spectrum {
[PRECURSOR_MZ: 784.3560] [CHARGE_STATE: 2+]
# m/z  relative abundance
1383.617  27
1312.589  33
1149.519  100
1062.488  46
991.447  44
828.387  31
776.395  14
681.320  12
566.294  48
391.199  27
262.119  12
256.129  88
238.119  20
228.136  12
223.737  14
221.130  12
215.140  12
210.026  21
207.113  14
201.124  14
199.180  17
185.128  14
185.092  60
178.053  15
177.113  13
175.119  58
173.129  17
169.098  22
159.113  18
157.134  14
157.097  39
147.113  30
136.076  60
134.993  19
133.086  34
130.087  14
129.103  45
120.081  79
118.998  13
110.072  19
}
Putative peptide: SPAYSAYFDYLDR
How sure: 0.99
Modified residues: none | Formula: C73H98N16O23 | Precursor error: -1.0 ppm | Intensity explained: 65% | Backbone bonds with an ion: 9 of 12 | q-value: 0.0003 | Taxon: Saccharomyces cerevisiae | Measured neutral mass: 1566.697 Da | Residues the ladder does not order: S1-P2, Y10-D12
Explained peaks:
mz,ion
120.081,Imm-F
136.076,Imm-Y
157.097,a2
169.098,internal PA
175.119,y1
185.092,b2
228.136,a3
238.119,b3-H2O
256.129,b3
566.294,y4
681.320,y5
828.387,y6
991.447,y7
1062.488,y8
1149.519,y9
1312.589,y10
1383.617,y11

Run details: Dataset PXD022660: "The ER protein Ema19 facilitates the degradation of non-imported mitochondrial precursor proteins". The study's record names Chlamydomonas reinhardtii and Saccharomyces cerevisiae. Sample conditions: material: cell lysate; medium: full medium with 2% glucose; extract: GFP-Trap co-immunoprecipitation, on-bead tryptic digest. Enzyme: trypsin. Spectra were acquired on Q Exactive HF. Multiply charged fragments may be listed at their singly charged m/z, since the data were charge-deconvoluted.